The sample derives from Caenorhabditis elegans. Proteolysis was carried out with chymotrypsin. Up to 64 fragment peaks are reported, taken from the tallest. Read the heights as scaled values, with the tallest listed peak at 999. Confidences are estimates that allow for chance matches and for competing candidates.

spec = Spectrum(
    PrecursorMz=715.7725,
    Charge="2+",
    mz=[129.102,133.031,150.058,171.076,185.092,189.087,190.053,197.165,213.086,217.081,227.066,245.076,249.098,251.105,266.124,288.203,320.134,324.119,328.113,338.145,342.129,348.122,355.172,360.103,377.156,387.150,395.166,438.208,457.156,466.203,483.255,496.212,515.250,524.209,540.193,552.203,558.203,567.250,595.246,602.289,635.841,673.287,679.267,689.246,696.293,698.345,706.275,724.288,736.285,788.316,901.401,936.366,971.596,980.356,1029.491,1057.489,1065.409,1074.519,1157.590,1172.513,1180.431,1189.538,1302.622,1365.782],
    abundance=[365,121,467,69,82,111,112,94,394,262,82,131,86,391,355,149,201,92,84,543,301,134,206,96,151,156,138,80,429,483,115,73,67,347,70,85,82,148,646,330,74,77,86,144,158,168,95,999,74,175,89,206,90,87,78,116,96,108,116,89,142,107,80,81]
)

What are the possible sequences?
AEHQEEPDEDTM
Reliability: 0.99
Also possible: n/a

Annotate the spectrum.
| m/z | ion |
|---|---|
| 150.06 | y(1) |
| 251.11 | y(2) |
| 338.15 | b(3) |
| 466.20 | b(4) |
| 595.25 | b(5) |
| 724.29 | b(6) |
| 936.37 | b(8) |
| 1065.41 | b(9) |
| 1180.43 | b(10) |
| 348.12 | y(3)-18 |
| 689.25 | y(6)-18 |
| 320.13 | b(3)-18 |
| 706.28 | b(6)-18 |
| 438.21 | a(4) |
| 567.25 | a(5) |
| 696.29 | a(6) |
| 185.09 | int. PD-28 |
| 189.09 | int. DT-28 |
| 213.09 | int. PD |
| 217.08 | int. DT |
| 227.07 | int. DE-18 |
| 245.08 | int. DE |
| 266.12 | int. HQ |
| 324.12 | int. EPD-18 |
| 342.13 | int. EPD |
| 360.10 | int. DED |
| 377.16 | int. EHQ-18 |
| 387.15 | int. QEE |
| 395.17 | int. EHQ |
| 457.16 | int. PDED |
| 524.21 | int. EHQE |
| 558.20 | int. PDEDT |

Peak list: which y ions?
y1 and y2.

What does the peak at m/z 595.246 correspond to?
The identity of the m/z 595.246 peak is b(5): the first 5 residues (AEHQE), charge 1+.

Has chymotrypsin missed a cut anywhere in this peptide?
No missed cleavages.